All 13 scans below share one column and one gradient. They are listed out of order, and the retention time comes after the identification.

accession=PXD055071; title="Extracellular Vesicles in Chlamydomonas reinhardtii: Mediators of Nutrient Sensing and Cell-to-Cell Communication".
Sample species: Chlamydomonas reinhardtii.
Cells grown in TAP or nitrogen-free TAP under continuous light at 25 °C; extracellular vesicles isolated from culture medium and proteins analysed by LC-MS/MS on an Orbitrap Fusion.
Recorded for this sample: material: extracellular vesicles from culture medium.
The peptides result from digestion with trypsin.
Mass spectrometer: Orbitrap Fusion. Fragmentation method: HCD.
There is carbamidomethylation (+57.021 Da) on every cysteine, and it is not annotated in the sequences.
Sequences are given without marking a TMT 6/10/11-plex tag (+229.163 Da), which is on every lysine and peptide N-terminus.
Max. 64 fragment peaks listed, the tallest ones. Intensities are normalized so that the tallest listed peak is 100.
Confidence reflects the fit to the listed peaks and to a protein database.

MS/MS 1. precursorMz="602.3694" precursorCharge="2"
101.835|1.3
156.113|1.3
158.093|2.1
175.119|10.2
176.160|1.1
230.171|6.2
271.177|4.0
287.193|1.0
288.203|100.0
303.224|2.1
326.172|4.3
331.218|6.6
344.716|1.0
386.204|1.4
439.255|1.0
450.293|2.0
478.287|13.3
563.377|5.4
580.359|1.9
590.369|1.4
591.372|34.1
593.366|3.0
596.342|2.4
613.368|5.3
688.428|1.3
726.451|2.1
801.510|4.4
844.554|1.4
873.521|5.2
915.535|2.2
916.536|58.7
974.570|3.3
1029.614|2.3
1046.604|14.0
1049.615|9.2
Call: TFLPLDLR
Confidence: 0.99
Identified fragments: y1+ 175.119 | y2+ 288.203 | y5+ 613.368 | y6+ 726.451 | y7+ 873.521 | b1+ 331.218 | b2+ 478.287 | b3+ 591.372 | b4+ 688.428 | b5+ 801.510 | b6+ 916.536 | b7+ 1029.614 | y1-NH3+ 158.093 | y2-NH3+ 271.177 | y3-NH3+ 386.204 | y5-NH3+ 596.342 | a1+ 303.224 | a2+ 450.293 | a3+ 563.377 | precursor-H2O++ 593.366 | internal PLD 326.172 | internal LPLD 439.255 | cleaved tag 230.171
RT (min): 31.6

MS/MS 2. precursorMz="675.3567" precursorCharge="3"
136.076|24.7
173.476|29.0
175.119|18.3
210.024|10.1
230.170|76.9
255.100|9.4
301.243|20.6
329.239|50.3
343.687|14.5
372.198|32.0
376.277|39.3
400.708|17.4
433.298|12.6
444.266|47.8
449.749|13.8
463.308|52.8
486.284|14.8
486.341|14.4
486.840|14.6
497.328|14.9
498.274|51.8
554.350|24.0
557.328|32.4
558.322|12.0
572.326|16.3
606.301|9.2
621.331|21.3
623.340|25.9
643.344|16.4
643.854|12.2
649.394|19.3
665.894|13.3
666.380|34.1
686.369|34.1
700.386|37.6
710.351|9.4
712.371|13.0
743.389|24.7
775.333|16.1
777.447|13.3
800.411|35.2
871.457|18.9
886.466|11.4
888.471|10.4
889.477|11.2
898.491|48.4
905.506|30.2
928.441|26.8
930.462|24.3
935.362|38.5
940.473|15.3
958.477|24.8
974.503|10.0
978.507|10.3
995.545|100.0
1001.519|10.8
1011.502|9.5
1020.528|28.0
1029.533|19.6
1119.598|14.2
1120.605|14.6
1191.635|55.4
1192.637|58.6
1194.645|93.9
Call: GAGAAEGGASAPPTFAGIHR
Confidence: 0.99
Identified fragments: y1+ 175.119 | y6+ 700.386 | y8+ 898.491 | y8++ 449.749 | y9+ 995.545 | y9++ 498.274 | b4+ 486.284 | b5+ 557.328 | b6+ 686.369 | b7+ 743.389 | b8+ 800.411 | b9+ 871.457 | b10+ 958.477 | b11+ 1029.533 | y9-NH3+ 978.507 | b10-H2O+ 940.473 | b11-H2O+ 1011.502 | a11+ 1001.519 | cleaved tag 230.170
RT (min): 15.6

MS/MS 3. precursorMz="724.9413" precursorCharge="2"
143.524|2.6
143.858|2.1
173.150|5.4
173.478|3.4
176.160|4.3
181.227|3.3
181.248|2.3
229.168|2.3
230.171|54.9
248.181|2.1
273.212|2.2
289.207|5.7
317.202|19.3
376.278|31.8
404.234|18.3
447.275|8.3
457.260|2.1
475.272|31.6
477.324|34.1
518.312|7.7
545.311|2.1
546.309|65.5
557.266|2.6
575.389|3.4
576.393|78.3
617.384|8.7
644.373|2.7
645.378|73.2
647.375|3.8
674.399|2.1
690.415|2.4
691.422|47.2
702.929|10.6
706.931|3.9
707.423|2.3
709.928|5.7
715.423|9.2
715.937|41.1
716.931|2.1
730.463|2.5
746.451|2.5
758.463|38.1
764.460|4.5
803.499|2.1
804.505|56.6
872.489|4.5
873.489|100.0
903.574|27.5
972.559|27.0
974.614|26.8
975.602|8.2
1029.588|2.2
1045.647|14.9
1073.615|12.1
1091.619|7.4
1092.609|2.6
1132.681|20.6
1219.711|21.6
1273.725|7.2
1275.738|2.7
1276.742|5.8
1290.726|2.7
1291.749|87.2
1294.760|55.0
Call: SSAAVIDVTK
Confidence: 0.99
Identified fragments: y1+ 376.278 | y2+ 477.324 | y3+ 576.393 | y4+ 691.422 | y5+ 804.505 | y6+ 903.574 | y7+ 974.614 | y8+ 1045.647 | y9+ 1132.681 | b1+ 317.202 | b2+ 404.234 | b3+ 475.272 | b4+ 546.309 | b5+ 645.378 | b6+ 758.463 | b7+ 873.489 | b8+ 972.559 | b9+ 1073.615 | y4-NH3+ 674.399 | b3-H2O+ 457.260 | a1+ 289.207 | a3+ 447.275 | a4+ 518.312 | a5+ 617.384 | a6+ 730.463 | precursor-H2O++ 715.937 | cleaved tag 230.171
RT (min): 19.5

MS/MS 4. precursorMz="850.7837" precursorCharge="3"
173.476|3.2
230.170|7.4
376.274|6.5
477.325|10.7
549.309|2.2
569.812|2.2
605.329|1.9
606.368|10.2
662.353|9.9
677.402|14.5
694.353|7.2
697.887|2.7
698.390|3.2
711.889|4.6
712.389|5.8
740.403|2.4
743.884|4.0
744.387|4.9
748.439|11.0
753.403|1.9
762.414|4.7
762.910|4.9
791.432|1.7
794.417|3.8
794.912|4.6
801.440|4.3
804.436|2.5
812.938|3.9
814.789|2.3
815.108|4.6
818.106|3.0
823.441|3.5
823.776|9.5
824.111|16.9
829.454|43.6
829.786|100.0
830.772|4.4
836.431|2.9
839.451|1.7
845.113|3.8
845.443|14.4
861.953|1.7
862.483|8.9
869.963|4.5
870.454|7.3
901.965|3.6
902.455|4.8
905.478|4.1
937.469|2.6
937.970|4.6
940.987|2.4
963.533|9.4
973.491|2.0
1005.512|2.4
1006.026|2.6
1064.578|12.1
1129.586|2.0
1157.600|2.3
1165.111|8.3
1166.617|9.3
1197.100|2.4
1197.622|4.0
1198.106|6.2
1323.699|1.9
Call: SAM(+15.99)RPQGTGAANVTTNAAETK
Confidence: 0.99
Identified fragments: y1+ 376.274 | y2+ 477.325 | y3+ 606.368 | y4+ 677.402 | y5+ 748.439 | y6+ 862.483 | y7+ 963.533 | y8+ 1064.578 | b7+ 973.491 | b12++ 694.353 | b13++ 743.884 | b14++ 794.417 | b16++ 901.965 | b17++ 937.469 | y6-NH3+ 845.443 | b12-CH4SO+ 1323.699 | b15-NH3++ 836.431 | precursor-CH4SO+++ 829.454 | precursor-NH3+++ 845.113 | cleaved tag 230.170 | b13++ isotope 744.387 | b14++ isotope 794.912 | precursor-CH4SO+++ isotope 829.786 | b17++ isotope 937.970
RT (min): 10.6

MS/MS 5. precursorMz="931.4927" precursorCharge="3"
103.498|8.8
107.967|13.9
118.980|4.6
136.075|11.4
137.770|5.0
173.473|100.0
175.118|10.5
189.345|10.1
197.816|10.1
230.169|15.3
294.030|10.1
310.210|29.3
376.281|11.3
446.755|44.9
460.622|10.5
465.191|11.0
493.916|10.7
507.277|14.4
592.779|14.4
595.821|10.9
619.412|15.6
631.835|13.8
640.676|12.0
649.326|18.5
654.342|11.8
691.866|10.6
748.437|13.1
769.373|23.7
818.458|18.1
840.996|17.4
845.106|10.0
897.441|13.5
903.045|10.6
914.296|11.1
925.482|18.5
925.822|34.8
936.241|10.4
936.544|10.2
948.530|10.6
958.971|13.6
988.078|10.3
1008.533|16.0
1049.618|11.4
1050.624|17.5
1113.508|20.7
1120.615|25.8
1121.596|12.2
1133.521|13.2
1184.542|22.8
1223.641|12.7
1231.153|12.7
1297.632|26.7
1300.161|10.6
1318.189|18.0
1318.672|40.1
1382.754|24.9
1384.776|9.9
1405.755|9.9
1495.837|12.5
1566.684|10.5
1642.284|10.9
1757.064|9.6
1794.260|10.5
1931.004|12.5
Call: NYFDQTDALIYVIDSADSKR
Confidence: 0.99
Identified fragments: y1+ 175.118 | y3+ 619.412 | y3++ 310.210 | y6++ 446.755 | y8+ 1120.615 | y10+ 1382.754 | y10++ 691.866 | y11+ 1495.837 | y15++ 948.530 | b2+ 507.277 | b3+ 654.342 | b4+ 769.373 | b5+ 897.441 | b7+ 1113.508 | b8+ 1184.542 | b9+ 1297.632 | precursor-H2O+++ 925.482 | precursor-NH3+++ 925.822 | immonium Y 136.075 | cleaved tag 230.169
RT (min): 36.1

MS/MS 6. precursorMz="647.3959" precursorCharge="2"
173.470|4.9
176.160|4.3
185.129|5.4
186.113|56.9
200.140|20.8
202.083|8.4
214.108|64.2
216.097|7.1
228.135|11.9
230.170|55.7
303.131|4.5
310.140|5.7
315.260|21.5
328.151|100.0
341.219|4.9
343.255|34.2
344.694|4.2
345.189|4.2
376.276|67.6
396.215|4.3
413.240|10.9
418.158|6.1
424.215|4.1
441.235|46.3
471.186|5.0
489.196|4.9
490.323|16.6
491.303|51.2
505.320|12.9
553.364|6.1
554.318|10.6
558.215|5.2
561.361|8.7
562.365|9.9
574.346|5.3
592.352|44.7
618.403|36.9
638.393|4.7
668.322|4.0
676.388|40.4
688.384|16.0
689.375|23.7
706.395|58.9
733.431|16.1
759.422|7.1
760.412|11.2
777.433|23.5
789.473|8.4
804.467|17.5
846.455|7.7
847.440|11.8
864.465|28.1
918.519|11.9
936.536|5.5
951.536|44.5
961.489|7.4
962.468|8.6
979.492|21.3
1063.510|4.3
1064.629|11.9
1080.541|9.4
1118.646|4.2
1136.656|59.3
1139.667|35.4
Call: IFADLEK
Confidence: 0.99
Identified fragments: y1+ 376.276 | y2+ 505.320 | y3+ 618.403 | y4+ 733.431 | y5+ 804.467 | y6+ 951.536 | b1+ 343.255 | b2+ 490.323 | b3+ 561.361 | b4+ 676.388 | b5+ 789.473 | b6+ 918.519 | a1+ 315.260 | precursor-H2O++ 638.393 | cleaved tag 230.170
RT (min): 28.5

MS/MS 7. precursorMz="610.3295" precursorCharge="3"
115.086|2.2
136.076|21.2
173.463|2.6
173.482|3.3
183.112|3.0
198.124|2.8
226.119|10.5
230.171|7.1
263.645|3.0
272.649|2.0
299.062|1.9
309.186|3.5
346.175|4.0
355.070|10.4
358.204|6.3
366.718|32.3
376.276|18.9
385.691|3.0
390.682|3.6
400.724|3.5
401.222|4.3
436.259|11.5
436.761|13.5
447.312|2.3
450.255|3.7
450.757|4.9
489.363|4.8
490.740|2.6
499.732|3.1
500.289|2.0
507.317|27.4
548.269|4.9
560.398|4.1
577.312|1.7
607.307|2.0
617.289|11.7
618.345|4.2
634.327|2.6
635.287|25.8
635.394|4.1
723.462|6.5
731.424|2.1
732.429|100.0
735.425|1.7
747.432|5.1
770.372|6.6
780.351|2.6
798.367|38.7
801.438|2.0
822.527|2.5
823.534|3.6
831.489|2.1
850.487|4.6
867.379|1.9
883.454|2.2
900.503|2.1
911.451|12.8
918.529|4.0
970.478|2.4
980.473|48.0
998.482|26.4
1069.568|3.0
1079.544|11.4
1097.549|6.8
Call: ASCSYLSVPQMK
Confidence: 0.99
Identified fragments: y1+ 376.276 | y2+ 507.317 | y4+ 732.429 | y4++ 366.718 | y5+ 831.489 | y6+ 918.529 | b3+ 548.269 | b5+ 798.367 | b6+ 911.451 | b7+ 998.482 | b8+ 1097.549 | y3-NH3+ 618.345 | y4-NH3++ 358.204 | b4-H2O+ 617.289 | b5-H2O+ 780.351 | b7-H2O+ 980.473 | b8-H2O+ 1079.544 | a5+ 770.372 | a6+ 883.454 | internal PQ-CO 198.124 | internal PQ 226.119 | immonium Y 136.076 | cleaved tag 230.171
RT (min): 24.2

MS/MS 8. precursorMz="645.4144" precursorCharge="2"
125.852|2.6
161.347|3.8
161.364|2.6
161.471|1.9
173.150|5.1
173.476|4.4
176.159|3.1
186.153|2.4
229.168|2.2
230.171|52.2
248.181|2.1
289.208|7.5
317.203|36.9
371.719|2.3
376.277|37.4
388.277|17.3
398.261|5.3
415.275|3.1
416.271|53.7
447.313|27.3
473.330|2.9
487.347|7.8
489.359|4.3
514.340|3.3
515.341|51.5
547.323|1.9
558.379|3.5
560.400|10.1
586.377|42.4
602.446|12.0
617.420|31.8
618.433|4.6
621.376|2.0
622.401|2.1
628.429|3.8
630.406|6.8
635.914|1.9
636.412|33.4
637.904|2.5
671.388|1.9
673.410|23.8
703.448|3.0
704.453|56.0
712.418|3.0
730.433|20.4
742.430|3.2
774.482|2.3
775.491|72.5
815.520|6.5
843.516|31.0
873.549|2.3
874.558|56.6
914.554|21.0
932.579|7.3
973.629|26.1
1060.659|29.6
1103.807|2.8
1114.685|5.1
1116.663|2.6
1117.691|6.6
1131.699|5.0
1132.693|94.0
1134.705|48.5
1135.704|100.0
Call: SVVASGLAK
Confidence: 0.99
Identified fragments: y1+ 376.277 | y2+ 447.313 | y3+ 560.400 | y4+ 617.420 | y5+ 704.453 | y6+ 775.491 | y7+ 874.558 | y8+ 973.629 | b1+ 317.203 | b2+ 416.271 | b3+ 515.341 | b4+ 586.377 | b5+ 673.410 | b6+ 730.433 | b7+ 843.516 | b8+ 914.554 | b2-H2O+ 398.261 | b6-H2O+ 712.418 | a1+ 289.208 | a2+ 388.277 | a3+ 487.347 | a4+ 558.379 | a7+ 815.520 | precursor-H2O++ 636.412 | cleaved tag 230.171
RT (min): 17.5

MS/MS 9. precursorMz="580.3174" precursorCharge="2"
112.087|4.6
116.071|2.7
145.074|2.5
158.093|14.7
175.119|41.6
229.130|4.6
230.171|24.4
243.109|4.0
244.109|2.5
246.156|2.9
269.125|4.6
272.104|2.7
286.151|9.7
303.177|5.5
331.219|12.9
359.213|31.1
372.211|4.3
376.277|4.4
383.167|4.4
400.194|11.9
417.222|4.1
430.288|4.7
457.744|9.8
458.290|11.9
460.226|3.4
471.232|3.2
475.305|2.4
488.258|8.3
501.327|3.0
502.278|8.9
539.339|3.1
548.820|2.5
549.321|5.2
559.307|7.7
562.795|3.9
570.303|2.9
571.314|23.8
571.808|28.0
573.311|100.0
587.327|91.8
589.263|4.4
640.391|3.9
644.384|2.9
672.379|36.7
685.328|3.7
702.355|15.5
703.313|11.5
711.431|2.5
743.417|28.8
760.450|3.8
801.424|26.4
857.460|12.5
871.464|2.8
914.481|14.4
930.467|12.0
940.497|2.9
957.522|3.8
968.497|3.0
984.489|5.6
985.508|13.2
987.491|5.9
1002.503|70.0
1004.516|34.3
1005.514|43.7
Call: EVDVANGAR
Confidence: 0.99
Identified fragments: y1+ 175.119 | y2+ 246.156 | y3+ 303.177 | y4+ 417.222 | y5+ 488.258 | y6+ 587.327 | y7+ 702.355 | y8+ 801.424 | b1+ 359.213 | b3+ 573.311 | b4+ 672.379 | b5+ 743.417 | b6+ 857.460 | b7+ 914.481 | y1-NH3+ 158.093 | y2-NH3+ 229.130 | y3-NH3+ 286.151 | y4-NH3+ 400.194 | y5-NH3+ 471.232 | y6-NH3+ 570.303 | y7-NH3+ 685.328 | b8-NH3+ 968.497 | a1+ 331.219 | a2+ 430.288 | a4+ 644.384 | precursor-H2O++ 571.314 | precursor-NH3++ 571.808 | internal ANG 243.109 | immonium R-NH3 112.087 | cleaved tag 230.171
RT (min): 8.9

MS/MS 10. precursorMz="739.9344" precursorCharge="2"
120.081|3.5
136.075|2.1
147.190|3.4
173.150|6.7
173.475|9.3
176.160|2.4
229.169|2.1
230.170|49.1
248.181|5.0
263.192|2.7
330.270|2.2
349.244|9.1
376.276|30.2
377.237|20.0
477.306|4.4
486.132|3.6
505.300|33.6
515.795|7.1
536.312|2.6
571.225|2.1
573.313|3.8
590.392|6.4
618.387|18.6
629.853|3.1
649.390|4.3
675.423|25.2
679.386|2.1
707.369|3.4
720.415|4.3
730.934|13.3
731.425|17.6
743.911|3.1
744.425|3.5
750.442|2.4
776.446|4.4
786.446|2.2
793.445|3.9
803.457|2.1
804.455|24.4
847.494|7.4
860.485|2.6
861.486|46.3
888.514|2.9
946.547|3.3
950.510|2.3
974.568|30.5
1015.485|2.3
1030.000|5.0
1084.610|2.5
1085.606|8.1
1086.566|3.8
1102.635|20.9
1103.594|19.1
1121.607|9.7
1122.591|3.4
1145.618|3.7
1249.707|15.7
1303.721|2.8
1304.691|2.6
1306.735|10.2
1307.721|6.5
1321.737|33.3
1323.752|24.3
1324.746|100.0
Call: FQLGEGLEK
Confidence: 0.95
Identified fragments: y1+ 376.276 | y4+ 675.423 | y6+ 861.486 | y8+ 1102.635 | b1+ 377.237 | b2+ 505.300 | b3+ 618.387 | b5+ 804.455 | b7+ 974.568 | b8+ 1103.594 | y8-H2O+ 1084.610 | y8-NH3+ 1085.606 | b5-H2O+ 786.446 | b8-NH3+ 1086.566 | a1+ 349.244 | a2+ 477.306 | a3+ 590.392 | precursor-H2O++ 730.934 | precursor-NH3++ 731.425 | immonium F 120.081 | cleaved tag 230.170
RT (min): 26.2

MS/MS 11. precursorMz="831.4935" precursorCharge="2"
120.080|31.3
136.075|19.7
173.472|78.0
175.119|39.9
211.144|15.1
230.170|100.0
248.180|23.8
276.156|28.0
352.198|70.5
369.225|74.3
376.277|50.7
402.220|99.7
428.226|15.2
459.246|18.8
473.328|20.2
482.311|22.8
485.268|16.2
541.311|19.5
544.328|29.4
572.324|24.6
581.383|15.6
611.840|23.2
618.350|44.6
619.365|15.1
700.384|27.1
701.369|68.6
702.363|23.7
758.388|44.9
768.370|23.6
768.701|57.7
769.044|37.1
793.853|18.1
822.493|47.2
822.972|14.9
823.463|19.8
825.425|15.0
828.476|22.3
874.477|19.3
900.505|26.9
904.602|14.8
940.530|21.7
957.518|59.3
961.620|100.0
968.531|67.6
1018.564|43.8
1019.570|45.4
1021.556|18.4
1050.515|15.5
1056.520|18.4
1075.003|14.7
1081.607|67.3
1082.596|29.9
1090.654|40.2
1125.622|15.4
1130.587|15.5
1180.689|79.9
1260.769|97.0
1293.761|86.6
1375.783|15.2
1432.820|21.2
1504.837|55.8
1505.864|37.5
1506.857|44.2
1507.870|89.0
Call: GDGLEGPLIVLPPR
Confidence: 0.99
Identified fragments: y1+ 175.119 | y3+ 369.225 | y4+ 482.311 | y5+ 581.383 | y8+ 904.602 | y9+ 961.620 | y10+ 1090.654 | y12+ 1260.769 | y13+ 1375.783 | b2+ 402.220 | b3+ 459.246 | b4+ 572.324 | b5+ 701.369 | b6+ 758.388 | b8+ 968.531 | b9+ 1081.607 | b10+ 1180.689 | b11+ 1293.761 | y3-NH3+ 352.198 | a4+ 544.328 | a8+ 940.530 | precursor-H2O++ 822.493 | precursor-NH3++ 822.972 | internal PL 211.144 | cleaved tag 230.170
RT (min): 31.1

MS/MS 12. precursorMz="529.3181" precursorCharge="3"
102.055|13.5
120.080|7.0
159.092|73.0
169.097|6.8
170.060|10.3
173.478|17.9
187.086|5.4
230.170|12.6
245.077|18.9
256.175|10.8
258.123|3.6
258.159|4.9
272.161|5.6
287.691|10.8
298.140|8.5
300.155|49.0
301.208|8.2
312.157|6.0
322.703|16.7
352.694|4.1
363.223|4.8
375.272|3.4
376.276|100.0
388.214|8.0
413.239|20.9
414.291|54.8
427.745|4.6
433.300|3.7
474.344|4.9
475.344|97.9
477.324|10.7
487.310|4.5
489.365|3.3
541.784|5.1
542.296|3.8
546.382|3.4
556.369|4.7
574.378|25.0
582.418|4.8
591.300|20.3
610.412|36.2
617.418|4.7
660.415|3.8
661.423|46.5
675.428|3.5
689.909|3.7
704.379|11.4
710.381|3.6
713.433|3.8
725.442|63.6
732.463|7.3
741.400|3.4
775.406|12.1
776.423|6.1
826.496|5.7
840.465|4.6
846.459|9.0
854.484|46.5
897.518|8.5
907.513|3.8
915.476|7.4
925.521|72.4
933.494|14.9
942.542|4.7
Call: ALPVDEAWVK
Confidence: 0.99
Identified fragments: y1+ 376.276 | y2+ 475.344 | y3+ 661.423 | y4+ 732.463 | b1+ 301.208 | b2+ 414.291 | b4+ 610.412 | b5+ 725.442 | b6+ 854.484 | b7+ 925.521 | y3-NH3++ 322.703 | b7-H2O+ 907.513 | a4+ 582.418 | a7+ 897.518 | internal DE 245.077 | internal AW 258.123 | internal PVD 312.157 | immonium E 102.055 | immonium W 159.092 | cleaved tag 230.170
RT (min): 29.0

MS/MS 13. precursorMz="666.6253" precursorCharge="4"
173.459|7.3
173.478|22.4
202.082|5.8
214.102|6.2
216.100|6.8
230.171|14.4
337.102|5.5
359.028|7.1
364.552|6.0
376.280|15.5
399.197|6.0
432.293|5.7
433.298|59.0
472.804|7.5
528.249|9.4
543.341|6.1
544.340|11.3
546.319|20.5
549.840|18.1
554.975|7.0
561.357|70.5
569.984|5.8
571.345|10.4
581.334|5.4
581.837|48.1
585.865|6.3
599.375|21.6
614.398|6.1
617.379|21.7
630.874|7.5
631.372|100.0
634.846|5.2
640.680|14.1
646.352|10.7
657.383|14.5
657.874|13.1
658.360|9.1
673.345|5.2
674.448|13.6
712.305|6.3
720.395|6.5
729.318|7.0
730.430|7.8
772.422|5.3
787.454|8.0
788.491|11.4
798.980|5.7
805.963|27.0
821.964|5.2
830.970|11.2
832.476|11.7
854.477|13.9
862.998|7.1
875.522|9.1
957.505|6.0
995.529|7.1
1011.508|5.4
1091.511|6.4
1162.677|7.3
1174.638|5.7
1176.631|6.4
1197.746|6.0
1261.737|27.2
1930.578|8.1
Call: KSGVNM(+15.99)AVPTGGSQSNIQGK
Confidence: 0.99
Identified fragments: y1+ 376.280 | y2+ 433.298 | y3+ 561.357 | y5+ 788.491 | y6+ 875.522 | b2+ 674.448 | b5++ 472.804 | b6++ 546.319 | b7+ 1162.677 | b7++ 581.837 | b8+ 1261.737 | b8++ 631.372 | b10++ 730.430 | b12++ 787.454 | b13++ 830.970 | b16++ 995.529 | y3-NH3+ 544.340 | b8-CH4SO+ 1197.746 | b13-H2O++ 821.964 | internal SN 202.082 | internal SQ 216.100 | cleaved tag 230.171
RT (min): 13.9